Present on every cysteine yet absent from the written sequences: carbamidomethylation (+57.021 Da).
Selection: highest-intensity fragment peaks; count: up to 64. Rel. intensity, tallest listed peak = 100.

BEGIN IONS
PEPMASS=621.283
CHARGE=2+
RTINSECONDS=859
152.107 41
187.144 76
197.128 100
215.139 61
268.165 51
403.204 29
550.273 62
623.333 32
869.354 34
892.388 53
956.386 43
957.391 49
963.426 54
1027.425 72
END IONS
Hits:
  LTASGDM[Oxidation]FNNR (weak, 50%)
  ITASGDM[Oxidation]FNNR (weak, 50%)
I/L variants: identical fragment masses.
Neutral mass: 1240.551 Da
Fragment ions for the leading candidate:
a2: 187.144
b2-18: 197.128
b2: 215.139
b3-18: 268.165
y3: 403.204
y4: 550.273
y7: 869.354
y8-64: 892.388
y8: 956.386
y8 iso1: 957.391
y9-64: 963.426
y9: 1027.425

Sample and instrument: Experimental condition: material: biological traces on historical clothing; extract: SDS-PAGE single band, trypsin digest. Digestion was done with trypsin. Acquired on Orbitrap Astral.